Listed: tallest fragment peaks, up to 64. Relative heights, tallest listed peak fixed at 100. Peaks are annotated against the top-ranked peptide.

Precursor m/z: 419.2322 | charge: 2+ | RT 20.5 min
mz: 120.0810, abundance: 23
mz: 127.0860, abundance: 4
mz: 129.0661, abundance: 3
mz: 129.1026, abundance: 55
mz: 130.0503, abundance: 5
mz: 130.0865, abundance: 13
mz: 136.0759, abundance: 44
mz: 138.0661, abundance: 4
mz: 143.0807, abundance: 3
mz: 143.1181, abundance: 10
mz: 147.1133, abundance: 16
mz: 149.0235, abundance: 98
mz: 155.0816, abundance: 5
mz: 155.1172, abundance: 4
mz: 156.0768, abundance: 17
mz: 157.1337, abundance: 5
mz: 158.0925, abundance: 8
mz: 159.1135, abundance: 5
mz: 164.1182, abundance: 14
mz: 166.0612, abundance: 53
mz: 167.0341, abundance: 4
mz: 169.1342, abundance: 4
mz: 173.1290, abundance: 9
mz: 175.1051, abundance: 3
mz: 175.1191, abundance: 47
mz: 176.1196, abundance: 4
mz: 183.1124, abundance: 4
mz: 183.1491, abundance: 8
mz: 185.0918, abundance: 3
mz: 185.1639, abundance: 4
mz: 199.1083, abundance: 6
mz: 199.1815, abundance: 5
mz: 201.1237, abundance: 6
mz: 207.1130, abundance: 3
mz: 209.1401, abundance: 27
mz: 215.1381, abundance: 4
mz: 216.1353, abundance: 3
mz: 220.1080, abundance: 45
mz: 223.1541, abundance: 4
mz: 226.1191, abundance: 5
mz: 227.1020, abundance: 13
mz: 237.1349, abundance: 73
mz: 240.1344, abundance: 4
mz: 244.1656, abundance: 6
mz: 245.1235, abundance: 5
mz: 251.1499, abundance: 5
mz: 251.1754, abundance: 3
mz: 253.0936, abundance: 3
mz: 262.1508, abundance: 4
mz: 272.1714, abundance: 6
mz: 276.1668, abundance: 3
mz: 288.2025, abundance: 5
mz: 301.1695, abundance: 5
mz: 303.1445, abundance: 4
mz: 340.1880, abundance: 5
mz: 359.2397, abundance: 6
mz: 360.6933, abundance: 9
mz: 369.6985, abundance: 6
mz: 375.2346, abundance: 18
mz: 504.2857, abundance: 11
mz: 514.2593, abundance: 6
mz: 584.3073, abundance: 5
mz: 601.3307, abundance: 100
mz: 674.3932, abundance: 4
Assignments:
158.0925 y1-NH3
175.1191 y1
209.1401 a2
237.1349 b2
245.1235 y2-NH3
262.1508 y2
301.1695 y5++
340.1880 internal PEL
360.6933 y6-H2O++
369.6985 y6++
375.2346 y3
584.3073 y5-NH3
601.3307 y5
First choice: VHPELSR (prob. 99%)
PTMs: none
Precursor mass error: -0.7 ppm
Share of listed intensity explained: 35%
Bonds covered: 5 of 6
Source protein: Very long-chain specific acyl-CoA dehydrogenase, mitochondrial (Acadvl, P50544)
Protein positions: 526-532
Observed mass: 836.450 Da
Cleavage: one end was not made by the enzyme

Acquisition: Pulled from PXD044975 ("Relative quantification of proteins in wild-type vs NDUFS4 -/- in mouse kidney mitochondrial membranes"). The origin of the sample is Mus musculus. Kidney mitochondrial membranes (20 µg) digested with trypsin in 0.5% deoxycholate for 48 h; deoxycholate removed by ethyl acetate extraction; nano C18 reverse-phase LC, 84 min gradient; Q Exactive Plus, HCD top-10 DDA, label-free. Conditions of this sample: material: kidney mitochondrial membranes; genotype: Ndufs4 knockout (-/-); health: Leigh syndrome model; time: age 4-5 weeks. Enzymatic digestion was performed using trypsin. Tandem mass spectra were obtained by HCD.